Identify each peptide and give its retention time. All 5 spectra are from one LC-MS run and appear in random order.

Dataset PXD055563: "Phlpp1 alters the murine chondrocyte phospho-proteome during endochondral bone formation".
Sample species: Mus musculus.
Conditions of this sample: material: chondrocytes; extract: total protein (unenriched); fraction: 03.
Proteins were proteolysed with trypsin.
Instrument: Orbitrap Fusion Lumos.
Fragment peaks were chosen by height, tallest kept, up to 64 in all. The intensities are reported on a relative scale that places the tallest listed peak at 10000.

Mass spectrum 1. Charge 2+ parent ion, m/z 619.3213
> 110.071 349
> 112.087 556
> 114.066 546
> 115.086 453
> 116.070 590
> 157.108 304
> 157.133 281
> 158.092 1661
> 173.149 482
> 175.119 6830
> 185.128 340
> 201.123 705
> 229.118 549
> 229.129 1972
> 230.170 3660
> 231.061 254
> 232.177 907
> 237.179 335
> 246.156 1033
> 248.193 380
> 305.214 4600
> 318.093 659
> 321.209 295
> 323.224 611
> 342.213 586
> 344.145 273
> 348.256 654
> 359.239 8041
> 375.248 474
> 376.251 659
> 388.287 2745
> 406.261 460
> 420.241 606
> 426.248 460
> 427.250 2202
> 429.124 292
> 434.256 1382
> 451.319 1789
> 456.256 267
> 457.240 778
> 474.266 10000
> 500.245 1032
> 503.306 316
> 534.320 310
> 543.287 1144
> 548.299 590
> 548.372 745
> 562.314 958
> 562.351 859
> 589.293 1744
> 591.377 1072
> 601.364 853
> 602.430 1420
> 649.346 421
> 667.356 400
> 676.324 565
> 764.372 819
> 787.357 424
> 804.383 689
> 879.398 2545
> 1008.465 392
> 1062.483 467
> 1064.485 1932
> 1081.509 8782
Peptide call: (tmtpro)-EQSN(deam)DIAR
Posterior probability: 99%
Annotated peaks:
175.12: y1
246.16: y2
359.24: y3
474.27: y4
589.29: y5
676.32: y6
804.38: y7
434.26: b1
562.31: b2
649.35: b3
764.37: b4
879.40: b5
157.11: y1-H2O
158.09: y1-NH3
229.13: y2-NH3
342.21: y3-NH3
456.26: y4-H2O
457.24: y4-NH3
787.36: y7-NH3
406.26: a1
534.32: a2
157.13: int. IA-CO
185.13: int. IA
201.12: int. DI-CO
229.12: int. DI
231.06: int. N(deam)D
318.09: int. SN(deam)D
344.15: int. N(deam)DI
112.09: imm. R-NH3
305.21: whole tag
RT (min): 28.4

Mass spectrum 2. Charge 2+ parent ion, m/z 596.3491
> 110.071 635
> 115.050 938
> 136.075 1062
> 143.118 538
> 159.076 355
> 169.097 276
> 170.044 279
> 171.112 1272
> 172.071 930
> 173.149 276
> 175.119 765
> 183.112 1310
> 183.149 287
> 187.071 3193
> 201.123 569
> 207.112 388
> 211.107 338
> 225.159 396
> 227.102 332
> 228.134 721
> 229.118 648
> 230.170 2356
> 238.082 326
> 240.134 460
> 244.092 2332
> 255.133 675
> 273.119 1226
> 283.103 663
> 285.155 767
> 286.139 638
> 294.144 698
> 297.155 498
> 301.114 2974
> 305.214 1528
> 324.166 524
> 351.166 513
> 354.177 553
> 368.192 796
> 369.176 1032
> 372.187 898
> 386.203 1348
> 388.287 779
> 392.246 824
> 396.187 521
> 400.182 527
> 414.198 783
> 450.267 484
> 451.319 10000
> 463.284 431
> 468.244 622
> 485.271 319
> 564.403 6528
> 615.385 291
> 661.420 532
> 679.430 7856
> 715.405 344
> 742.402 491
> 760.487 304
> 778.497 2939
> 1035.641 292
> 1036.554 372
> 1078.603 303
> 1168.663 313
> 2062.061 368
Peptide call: LGGGEVDLK(tmtpro)
Posterior probability: 99%
Annotated peaks:
451.32: y1
564.40: y2
679.43: y3
778.50: y4
1078.60: y8
171.11: b2
228.13: b3
285.16: b4
414.20: b5
661.42: y3-H2O
760.49: y4-H2O
396.19: b5-H2O
143.12: a2
386.20: a5
115.05: int. GG
159.08: int. GE-CO
172.07: int. GGG
187.07: int. GE
201.12: int. EV-CO
211.11: int. EV-H2O
229.12: int. EV
244.09: int. GGE
286.14: int. GEV
301.11: int. GGGE
305.21: whole tag
RT (min): 58.3

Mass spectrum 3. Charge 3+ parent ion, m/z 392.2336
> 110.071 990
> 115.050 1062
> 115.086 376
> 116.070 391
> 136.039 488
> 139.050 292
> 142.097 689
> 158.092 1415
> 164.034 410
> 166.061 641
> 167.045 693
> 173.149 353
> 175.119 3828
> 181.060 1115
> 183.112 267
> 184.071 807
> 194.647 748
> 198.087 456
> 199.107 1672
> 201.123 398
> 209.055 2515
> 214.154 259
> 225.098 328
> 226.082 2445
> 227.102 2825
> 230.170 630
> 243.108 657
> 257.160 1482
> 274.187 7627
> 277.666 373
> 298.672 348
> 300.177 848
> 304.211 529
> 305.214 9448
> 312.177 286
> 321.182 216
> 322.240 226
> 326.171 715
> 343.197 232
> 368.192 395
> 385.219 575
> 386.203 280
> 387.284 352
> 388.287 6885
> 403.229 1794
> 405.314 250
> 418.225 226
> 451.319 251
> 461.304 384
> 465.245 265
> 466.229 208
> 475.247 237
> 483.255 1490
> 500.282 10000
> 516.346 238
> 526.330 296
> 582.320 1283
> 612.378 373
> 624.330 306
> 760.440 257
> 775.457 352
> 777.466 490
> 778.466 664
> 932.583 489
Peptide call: NQK(tmtpro)PEVR
Posterior probability: 99%
Annotated peaks:
175.12: y1
274.19: y2
403.23: y3
500.28: y4
932.58: y5
243.11: b2
158.09: y1-NH3
257.16: y2-NH3
385.22: y3-H2O
386.20: y3-NH3
483.26: y4-NH3
225.10: b2-H2O
226.08: b2-NH3
199.11: int. PE-CO
227.10: int. PE
326.17: int. PEV
305.21: whole tag
RT (min): 23.9

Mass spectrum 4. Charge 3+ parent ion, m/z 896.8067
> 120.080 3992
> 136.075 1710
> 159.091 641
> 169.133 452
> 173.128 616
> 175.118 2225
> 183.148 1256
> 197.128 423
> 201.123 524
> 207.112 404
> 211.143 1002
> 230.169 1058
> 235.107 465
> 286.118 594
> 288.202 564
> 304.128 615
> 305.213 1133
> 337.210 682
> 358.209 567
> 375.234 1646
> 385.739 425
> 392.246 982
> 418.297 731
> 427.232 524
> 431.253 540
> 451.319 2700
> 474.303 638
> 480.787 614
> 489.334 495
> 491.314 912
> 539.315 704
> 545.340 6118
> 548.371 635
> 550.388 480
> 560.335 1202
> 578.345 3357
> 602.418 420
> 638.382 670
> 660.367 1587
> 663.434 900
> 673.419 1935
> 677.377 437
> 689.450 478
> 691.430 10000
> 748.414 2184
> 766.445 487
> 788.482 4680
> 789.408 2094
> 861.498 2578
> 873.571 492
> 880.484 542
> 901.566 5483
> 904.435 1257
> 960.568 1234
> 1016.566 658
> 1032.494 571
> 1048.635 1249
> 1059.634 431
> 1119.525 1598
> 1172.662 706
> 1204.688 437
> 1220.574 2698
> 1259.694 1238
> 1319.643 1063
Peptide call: (tmtpro)-SVSLPIFSSFVTSQDEN(deam)AVSLR
Posterior probability: 99%
Annotated peaks:
175.12: y1
288.20: y2
375.23: y3
474.30: y4
545.34: y5
660.37: y6
789.41: y7
904.44: y8
1032.49: y9
1119.53: y10
1220.57: y11
1319.64: y12
392.25: b1
491.31: b2
578.35: b3
691.43: b4
788.48: b5
901.57: b6
1048.64: b7
358.21: y3-NH3
560.34: b3-H2O
673.42: b4-H2O
1204.69: b9-H2O
663.43: a4
873.57: a6
173.13: int. SL-CO
183.15: int. LP-CO
201.12: int. SL
207.11: int. FS-CO
211.14: int. LP
235.11: int. FS
120.08: imm. F
305.21: whole tag
RT (min): 121.8

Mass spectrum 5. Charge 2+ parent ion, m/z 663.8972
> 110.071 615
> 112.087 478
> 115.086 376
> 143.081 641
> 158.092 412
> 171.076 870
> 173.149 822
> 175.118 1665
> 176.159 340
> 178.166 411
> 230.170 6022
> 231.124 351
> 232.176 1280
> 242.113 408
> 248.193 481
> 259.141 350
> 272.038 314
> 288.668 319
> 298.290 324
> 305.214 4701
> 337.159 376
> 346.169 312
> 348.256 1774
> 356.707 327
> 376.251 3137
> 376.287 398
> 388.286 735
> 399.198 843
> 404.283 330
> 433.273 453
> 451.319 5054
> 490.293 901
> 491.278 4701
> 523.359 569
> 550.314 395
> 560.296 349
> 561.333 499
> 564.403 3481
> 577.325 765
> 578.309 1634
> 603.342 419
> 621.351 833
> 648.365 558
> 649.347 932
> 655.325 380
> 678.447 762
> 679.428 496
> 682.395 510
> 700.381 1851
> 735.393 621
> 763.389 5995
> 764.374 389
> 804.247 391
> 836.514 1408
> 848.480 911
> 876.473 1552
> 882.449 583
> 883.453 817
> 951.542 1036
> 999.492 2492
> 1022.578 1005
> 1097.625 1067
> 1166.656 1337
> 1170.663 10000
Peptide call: (tmtpro)-AN(deam)SANLK(tmtpro)
Posterior probability: 99%
Annotated peaks:
451.32: y1
564.40: y2
678.45: y3
836.51: y5
951.54: y6
376.25: b1
491.28: b2
578.31: b3
649.35: b4
763.39: b5
876.47: b6
560.30: b3-H2O
348.26: a1
550.31: a3
621.35: a4
735.39: a5
848.48: a6
305.21: whole tag
RT (min): 49.0